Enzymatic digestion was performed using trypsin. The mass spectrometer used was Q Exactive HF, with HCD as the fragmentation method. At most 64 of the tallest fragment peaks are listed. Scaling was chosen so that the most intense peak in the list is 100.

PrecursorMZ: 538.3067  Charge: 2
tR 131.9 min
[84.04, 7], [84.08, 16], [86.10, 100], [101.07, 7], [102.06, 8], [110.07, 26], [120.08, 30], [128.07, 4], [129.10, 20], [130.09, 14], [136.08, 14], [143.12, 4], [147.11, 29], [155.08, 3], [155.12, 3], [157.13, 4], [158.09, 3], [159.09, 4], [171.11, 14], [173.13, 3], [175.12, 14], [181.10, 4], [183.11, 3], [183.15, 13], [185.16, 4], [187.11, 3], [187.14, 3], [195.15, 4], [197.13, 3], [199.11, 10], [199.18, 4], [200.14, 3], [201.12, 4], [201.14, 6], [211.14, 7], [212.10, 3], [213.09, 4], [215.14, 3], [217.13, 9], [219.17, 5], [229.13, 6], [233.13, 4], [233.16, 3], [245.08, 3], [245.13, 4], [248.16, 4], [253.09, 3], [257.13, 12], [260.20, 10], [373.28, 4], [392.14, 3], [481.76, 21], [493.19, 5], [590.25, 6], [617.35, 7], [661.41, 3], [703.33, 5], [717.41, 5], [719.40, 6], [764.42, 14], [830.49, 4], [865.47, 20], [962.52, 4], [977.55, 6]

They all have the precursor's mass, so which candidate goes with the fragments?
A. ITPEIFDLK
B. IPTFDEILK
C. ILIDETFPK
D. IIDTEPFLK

Best fit: B
Count the b and y ions that match: 6 for A, 10 for B, 3 for C and 4 for D.

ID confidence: confident, 99%
Identified fragments: 84.04 [imm E-H2O], 84.08 [imm K-NH3], 86.10 [imm L/I], 102.06 [imm E], 120.08 [imm F], 129.10 [y1-H2O], 130.09 [y1-NH3], 147.11 [y1], 171.11 [internal PT-CO], 181.10 [internal PT-H2O], 183.15 [a2], 199.11 [internal PT], 211.14 [b2], 245.08 [internal DE], 260.20 [y2], 373.28 [y3], 392.14 [internal FDE], 481.76 [y8++], 493.19 [internal TFDE], 590.25 [internal PTFDE], 617.35 [y5], 703.33 [b6], 764.42 [y6], 865.47 [y7], 962.52 [y8]